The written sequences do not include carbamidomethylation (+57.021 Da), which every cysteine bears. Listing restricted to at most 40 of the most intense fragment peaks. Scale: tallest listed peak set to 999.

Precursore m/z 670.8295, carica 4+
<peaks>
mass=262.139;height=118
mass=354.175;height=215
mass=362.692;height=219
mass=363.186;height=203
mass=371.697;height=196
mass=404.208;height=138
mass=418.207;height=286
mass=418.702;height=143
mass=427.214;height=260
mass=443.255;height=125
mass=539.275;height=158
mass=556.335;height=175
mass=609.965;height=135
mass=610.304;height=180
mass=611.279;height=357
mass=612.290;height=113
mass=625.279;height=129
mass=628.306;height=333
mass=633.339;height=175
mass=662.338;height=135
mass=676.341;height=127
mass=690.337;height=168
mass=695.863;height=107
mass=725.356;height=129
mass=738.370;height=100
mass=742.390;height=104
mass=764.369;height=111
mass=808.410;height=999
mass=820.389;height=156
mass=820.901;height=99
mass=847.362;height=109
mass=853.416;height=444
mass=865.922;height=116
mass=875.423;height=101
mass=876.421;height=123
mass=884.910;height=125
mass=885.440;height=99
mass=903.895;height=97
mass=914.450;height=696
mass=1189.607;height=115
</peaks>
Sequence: QVRDEPQPDPESIWKHIYAEDK [90%]
Chemical formula: C119H178N32O39 | Intensity explained: 66% | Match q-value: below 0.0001 | Measured neutral mass: 2679.289 Da
Explained peaks: 262.139 y2, 354.175 b6-H2O 2+, 363.186 b6 2+, 418.207 b7-H2O 2+, 418.702 b7-NH3 2+, 427.214 b7 2+, 539.275 y13 3+, 609.965 y15 3+, 610.304 b5-H2O, 611.279 b5-NH3, 625.279 y5, 628.306 b5, 725.356 b6, 738.370 y6, 808.410 y13 2+, 853.416 b7, 865.922 y14 2+, 875.423 y7, 914.450 y15 2+, 1189.607 y9

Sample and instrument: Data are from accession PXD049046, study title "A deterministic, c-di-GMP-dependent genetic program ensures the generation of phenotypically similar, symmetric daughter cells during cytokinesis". Sample species: Myxococcus xanthus. Digestion of the proteins employed trypsin. Spectra were recorded on Orbitrap Exploris 480 using HCD fragmentation.